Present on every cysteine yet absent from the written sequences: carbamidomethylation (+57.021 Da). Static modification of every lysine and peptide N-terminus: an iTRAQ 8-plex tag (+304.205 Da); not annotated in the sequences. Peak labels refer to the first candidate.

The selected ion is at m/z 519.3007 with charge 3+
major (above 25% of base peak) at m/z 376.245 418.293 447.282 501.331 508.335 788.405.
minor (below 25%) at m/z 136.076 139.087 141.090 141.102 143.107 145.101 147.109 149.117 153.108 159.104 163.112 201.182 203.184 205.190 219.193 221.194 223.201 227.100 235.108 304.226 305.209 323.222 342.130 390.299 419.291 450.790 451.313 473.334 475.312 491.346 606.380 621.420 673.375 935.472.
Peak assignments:
ion	m/z
y1 +K	451.313
y2 +G	508.335
y3 +L	621.420
b1 +A	376.245
b2 +A	447.282
b4 +PE	673.375
b5 +D	788.405
b6 +F	935.472
a2	419.291
intact tag	305.209
Interpretation: AAPEDFLGK 99%
Molecular formula: C57[13C]14H114N16[15N]2O20 | Precursor mass error: -4.1 ppm | Matched intensity: 32% | Backbone bonds with an ion: 7 of 8 | From protein: THO complex subunit 1 (THOC1, A0A452EQC7)

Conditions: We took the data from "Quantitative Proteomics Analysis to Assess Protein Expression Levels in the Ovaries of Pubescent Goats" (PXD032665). Material from Capra hircus was analysed. Recorded for this sample: strain: Anhui white goat; material: ovary; itraq mix: prepubertal and pubertal ovaries. The proteins underwent trypsin digestion. Acquisition was done on Q Exactive HF.